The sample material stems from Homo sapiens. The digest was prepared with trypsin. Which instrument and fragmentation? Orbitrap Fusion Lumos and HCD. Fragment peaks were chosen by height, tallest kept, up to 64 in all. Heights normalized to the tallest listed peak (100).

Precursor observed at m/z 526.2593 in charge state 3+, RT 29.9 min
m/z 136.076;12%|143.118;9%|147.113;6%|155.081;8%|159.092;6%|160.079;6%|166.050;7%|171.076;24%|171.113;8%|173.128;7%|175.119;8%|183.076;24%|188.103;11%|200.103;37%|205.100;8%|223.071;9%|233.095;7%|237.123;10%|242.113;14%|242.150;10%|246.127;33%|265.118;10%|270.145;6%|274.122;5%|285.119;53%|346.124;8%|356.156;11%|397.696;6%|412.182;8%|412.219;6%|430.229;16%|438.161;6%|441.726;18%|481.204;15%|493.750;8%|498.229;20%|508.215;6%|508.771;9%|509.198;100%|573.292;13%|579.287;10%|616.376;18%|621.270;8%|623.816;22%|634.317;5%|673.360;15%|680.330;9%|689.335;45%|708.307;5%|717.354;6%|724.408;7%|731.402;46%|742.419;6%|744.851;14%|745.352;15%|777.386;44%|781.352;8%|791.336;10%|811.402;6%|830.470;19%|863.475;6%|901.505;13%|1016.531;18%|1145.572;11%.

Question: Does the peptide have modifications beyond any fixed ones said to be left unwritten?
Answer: No, none.

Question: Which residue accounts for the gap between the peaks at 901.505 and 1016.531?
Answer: The peaks are 115.026 apart, matching aspartate (D) with residue mass 115.027.

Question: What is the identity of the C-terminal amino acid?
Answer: K, lysine.

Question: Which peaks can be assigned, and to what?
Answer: 147.113 y1; 616.376 y5; 731.402 y6; 830.470 y7; 901.505 y8; 1016.531 y9; 508.771 y9^2; 1145.572 y10; 573.292 y10^2; 623.816 y11^2; 689.335 y12^2; 200.103 b2; 680.330 y12-H2O^2; 744.851 y13-NH3^2; 183.076 b2-NH3; 346.124 int. TED; 745.352 y13-NH3^2 isotope

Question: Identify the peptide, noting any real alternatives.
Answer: AQMTEDAVDAERLK (prob. 99%)

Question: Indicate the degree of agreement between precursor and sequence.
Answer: Calc. m/z 526.2594, error -0.1 ppm.

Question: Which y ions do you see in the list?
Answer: y1, y5, y6, y7, y8, y9, y10, y11 and y12.

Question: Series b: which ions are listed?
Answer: b2.

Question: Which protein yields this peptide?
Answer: Complement C3 (C3, P01024), residues 988 to 1001.